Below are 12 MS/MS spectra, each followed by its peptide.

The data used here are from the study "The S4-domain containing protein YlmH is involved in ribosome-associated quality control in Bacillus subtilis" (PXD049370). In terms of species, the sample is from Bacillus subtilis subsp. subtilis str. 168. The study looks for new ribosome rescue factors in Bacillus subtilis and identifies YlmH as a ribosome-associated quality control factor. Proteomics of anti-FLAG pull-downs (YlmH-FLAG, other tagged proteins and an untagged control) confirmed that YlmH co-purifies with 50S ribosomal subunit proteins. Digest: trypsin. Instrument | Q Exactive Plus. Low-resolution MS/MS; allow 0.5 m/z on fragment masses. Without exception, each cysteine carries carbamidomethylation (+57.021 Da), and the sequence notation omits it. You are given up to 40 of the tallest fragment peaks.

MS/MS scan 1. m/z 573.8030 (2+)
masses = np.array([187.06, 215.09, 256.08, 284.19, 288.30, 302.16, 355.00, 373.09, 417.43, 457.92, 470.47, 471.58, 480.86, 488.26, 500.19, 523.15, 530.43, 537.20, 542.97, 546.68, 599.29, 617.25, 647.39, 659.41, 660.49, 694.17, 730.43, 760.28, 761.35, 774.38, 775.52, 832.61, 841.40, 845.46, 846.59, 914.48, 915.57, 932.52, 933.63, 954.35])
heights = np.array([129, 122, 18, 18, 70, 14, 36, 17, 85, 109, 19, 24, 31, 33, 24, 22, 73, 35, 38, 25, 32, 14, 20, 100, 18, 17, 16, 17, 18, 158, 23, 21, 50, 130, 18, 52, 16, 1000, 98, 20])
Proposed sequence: CKQIEAELR
Estimated probability: 90%
Marked peaks: 288.30 y2 | 417.43 y3 or b3 | 488.26 y4 | 530.43 b4 | 599.29 y5-18 | 659.41 b5 | 660.49 b5 13C

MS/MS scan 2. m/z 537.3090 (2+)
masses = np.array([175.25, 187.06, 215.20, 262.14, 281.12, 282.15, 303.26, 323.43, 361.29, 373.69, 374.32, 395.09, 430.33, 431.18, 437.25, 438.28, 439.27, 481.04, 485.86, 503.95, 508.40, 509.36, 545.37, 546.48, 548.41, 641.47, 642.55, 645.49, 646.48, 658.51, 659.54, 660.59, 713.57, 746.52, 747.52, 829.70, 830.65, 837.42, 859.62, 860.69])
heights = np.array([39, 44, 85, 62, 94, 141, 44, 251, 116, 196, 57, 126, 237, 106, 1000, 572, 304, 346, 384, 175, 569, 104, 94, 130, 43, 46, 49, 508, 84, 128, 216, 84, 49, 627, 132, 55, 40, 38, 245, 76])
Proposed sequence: LTITHFVSR
Estimated probability: 99%
Marked peaks: 175.25 y1 | 215.20 b2 | 262.14 y2 | 323.43 y5^2 | 361.29 y3 | 430.33 y7^2 | 481.04 y8^2 | 508.40 y4 | 509.36 y4 13C | 548.41 b5-18 | 645.49 y5 | 646.48 y5 13C | 713.57 b6 | 746.52 y6 | 747.52 y6 13C | 859.62 y7 | 860.69 y7 13C

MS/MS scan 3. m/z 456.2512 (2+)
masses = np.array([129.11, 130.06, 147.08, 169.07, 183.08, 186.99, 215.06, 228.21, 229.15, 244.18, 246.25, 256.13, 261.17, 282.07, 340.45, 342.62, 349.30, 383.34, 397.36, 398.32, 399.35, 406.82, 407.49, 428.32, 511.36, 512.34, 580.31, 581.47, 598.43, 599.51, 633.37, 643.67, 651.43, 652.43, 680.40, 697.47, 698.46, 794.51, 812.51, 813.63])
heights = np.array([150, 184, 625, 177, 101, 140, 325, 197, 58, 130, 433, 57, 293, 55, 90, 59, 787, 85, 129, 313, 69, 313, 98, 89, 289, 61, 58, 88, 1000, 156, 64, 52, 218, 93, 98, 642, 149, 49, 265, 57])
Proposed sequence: VDVSIHNK
Estimated probability: 99%
Marked peaks: 129.11 y1-18 | 130.06 y1-17 | 147.08 y1 | 215.06 b2 | 244.18 y2-17 | 256.13 y4^2 | 261.17 y2 | 340.45 y6-18^2 | 349.30 y6^2 | 383.34 b4-18 or b7^2 | 398.32 y3 | 399.35 y3 13C | 406.82 y7^2 | 511.36 y4 | 512.34 y4 13C | 580.31 y5-18 | 581.47 y5-17 | 598.43 y5 | 599.51 y5 13C | 633.37 b6-18 | 651.43 b6 | 652.43 b6 13C | 680.40 y6-17 | 697.47 y6 | 698.46 y6 13C | 794.51 y7-18 | 812.51 y7 | 813.63 y7 13C

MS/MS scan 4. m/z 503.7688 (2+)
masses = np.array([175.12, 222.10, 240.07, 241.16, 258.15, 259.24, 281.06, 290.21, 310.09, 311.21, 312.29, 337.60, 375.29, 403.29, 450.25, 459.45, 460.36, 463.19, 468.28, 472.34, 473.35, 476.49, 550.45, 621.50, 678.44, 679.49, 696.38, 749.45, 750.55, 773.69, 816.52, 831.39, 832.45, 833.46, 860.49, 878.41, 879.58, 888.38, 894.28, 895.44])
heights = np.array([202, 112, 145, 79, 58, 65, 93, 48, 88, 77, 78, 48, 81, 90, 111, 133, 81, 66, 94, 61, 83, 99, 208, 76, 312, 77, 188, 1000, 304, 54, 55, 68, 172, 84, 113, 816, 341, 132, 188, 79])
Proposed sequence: KEAGAFIDR
Estimated probability: 99%
Marked peaks: 175.12 y1 | 240.07 b2-18 | 258.15 b2 | 290.21 y2 | 312.29 b3-17 | 375.29 y7^2 | 403.29 y3 | 550.45 y4 | 621.50 y5 | 678.44 y6 | 679.49 y6 13C | 749.45 y7 | 750.55 y7 13C | 832.45 b8 | 833.46 b8 13C | 860.49 y8-18 | 878.41 y8 | 879.58 y8 13C

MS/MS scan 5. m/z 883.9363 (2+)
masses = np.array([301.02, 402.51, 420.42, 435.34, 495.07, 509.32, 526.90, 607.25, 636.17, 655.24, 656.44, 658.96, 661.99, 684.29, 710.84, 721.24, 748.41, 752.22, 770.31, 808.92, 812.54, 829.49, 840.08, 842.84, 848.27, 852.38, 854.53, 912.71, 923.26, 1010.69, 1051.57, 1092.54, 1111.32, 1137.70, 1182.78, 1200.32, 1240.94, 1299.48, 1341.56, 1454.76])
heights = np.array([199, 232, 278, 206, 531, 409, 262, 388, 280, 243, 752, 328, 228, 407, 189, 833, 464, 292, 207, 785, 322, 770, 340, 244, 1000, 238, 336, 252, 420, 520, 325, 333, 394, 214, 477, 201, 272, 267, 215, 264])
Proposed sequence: AAAVITETSADSTEVSSK
Estimated probability: 99%
Marked peaks: 420.42 y4 | 509.32 b6-18 | 656.44 b7 | 852.38 y8 | 923.26 y9 | 1010.69 y10 | 1111.32 y11 | 1240.94 y12 | 1341.56 y13 | 1454.76 y14

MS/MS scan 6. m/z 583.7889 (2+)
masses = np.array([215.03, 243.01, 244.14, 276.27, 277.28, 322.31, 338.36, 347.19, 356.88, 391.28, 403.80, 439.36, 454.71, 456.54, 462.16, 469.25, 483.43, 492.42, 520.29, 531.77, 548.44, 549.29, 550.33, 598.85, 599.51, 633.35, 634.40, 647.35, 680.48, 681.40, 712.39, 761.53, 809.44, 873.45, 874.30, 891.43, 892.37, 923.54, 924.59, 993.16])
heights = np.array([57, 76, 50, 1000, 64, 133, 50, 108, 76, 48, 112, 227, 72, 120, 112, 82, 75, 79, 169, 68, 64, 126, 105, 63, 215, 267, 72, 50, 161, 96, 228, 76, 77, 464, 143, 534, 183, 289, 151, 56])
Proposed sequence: EEFKIEDTR
Estimated probability: 99%
Marked peaks: 276.27 y2 | 391.28 y3 | 454.71 y7^2 | 520.29 y4 | 633.35 y5 | 634.40 y5 13C | 647.35 b5 | 761.53 y6 | 873.45 b7-18 | 874.30 b7-18 13C | 891.43 b7 | 892.37 b7 13C

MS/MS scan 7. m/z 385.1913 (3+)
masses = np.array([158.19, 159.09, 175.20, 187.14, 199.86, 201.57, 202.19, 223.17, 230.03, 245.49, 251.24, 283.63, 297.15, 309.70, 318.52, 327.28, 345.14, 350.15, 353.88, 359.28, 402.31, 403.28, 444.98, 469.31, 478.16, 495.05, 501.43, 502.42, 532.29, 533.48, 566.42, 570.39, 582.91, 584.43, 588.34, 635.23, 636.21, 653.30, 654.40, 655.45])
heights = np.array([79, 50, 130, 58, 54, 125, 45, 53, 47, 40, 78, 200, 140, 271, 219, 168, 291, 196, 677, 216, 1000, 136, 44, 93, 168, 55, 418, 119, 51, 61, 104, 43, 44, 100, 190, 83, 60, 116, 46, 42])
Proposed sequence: AQHNDSVGPTK
Estimated probability: 99%
Marked peaks: 251.24 y5^2 | 283.63 b5^2 | 327.28 b6^2 or y3-18 | 345.14 y3 | 402.31 y4 | 403.28 y4 13C | 478.16 y9^2 | 501.43 y5 | 502.42 y5 13C | 566.42 b5 | 570.39 y6-18 | 588.34 y6 | 653.30 b6 | 654.40 b6 13C

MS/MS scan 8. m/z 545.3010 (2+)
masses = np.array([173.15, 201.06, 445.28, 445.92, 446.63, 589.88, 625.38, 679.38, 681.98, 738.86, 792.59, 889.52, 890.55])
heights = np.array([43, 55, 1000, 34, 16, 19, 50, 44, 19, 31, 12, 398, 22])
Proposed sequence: TVPLFELDR
Estimated probability: 90%
Marked peaks: 173.15 a2 | 201.06 b2 | 445.28 y7^2 | 679.38 y5 | 889.52 y7 | 890.55 y7 13C

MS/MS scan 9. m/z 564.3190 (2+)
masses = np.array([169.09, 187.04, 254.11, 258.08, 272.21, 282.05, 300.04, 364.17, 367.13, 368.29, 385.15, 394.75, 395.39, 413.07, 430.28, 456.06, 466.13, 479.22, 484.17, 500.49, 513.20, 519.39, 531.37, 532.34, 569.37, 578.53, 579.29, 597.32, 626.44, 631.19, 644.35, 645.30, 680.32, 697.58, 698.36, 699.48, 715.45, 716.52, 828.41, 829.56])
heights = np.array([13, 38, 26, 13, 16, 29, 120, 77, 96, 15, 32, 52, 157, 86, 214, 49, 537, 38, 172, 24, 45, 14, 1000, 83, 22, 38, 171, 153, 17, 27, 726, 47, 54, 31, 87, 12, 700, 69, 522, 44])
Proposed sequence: EGIIAITPGEK
Estimated probability: 99%
Marked peaks: 169.09 b2-18 | 187.04 b2 | 272.21 a3 | 282.05 b3-18 | 300.04 b3 | 385.15 a4 | 395.39 b4-18 | 413.07 b4 | 430.28 y4 | 466.13 b5-18 | 484.17 b5 | 513.20 y5-18 | 531.37 y5 | 532.34 y5 13C | 569.37 a6 | 579.29 b6-18 | 597.32 b6 | 644.35 y6 | 645.30 y6 13C | 680.32 b7-18 | 698.36 b7 | 699.48 b7 13C | 715.45 y7 | 716.52 y7 13C | 828.41 y8 | 829.56 y8 13C

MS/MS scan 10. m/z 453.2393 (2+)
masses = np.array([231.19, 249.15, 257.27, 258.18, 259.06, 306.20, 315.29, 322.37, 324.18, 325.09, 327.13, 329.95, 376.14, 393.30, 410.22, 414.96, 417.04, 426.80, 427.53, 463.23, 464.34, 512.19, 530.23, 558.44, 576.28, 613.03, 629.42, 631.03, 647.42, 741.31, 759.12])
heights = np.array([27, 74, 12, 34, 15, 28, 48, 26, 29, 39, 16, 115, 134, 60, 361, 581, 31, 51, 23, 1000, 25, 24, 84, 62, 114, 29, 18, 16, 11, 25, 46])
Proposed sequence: (-17.03)-QFALSTQK
Estimated probability: 99%
Marked peaks: 231.19 a2 | 258.18 y2-17 | 324.18 y6^2 | 329.95 b3 | 376.14 y3 | 463.23 y4 | 464.34 y4 13C | 512.19 b5-18 | 530.23 b5 | 576.28 y5 | 741.31 b7-18

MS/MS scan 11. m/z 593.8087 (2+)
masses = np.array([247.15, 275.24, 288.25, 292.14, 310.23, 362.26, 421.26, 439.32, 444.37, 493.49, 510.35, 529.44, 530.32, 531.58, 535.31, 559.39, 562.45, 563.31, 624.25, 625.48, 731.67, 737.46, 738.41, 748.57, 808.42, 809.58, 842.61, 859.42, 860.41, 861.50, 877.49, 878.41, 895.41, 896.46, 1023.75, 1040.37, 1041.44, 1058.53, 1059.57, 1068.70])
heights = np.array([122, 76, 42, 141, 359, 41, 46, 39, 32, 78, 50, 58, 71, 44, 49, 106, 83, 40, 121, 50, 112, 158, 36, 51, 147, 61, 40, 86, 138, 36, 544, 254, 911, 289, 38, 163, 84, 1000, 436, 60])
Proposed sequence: KYSALNAEYK
Estimated probability: 99%
Marked peaks: 275.24 b2-17 | 292.14 b2 | 310.23 y2 | 362.26 b3-17 | 421.26 y3-18 | 510.35 y4 | 535.31 a5 | 563.31 b5 | 624.25 y5 | 737.46 y6 | 738.41 y6 13C | 748.57 b7 | 808.42 y7 | 809.58 y7 13C | 859.42 b8-18 | 860.41 b8-17 | 861.50 b8-17 13C | 877.49 b8 | 895.41 y8 | 896.46 y8 13C | 1040.37 b9 | 1058.53 y9 | 1059.57 y9 13C

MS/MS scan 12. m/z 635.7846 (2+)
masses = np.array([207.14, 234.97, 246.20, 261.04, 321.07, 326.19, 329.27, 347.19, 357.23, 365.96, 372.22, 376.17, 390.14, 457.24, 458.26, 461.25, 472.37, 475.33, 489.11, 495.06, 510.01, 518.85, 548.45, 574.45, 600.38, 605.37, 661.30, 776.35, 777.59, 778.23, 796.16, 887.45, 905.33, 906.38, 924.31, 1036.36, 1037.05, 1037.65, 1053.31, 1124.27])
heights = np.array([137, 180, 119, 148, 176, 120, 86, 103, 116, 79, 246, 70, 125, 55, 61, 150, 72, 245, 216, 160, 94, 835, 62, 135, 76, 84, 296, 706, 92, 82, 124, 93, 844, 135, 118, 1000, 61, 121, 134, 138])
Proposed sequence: AYMEDSVQEAK
Estimated probability: 99%
Marked peaks: 207.14 a2 | 234.97 b2 | 347.19 y3 | 365.96 b3 | 457.24 y4-18 | 458.26 y4-17 | 475.33 y4 | 495.06 b4 | 518.85 y9^2 | 600.38 y10^2 | 661.30 y6 | 776.35 y7 | 778.23 b7-18 | 796.16 b7 | 905.33 y8 | 906.38 y8 13C | 924.31 b8 | 1036.36 y9 | 1053.31 b9 | 1124.27 b10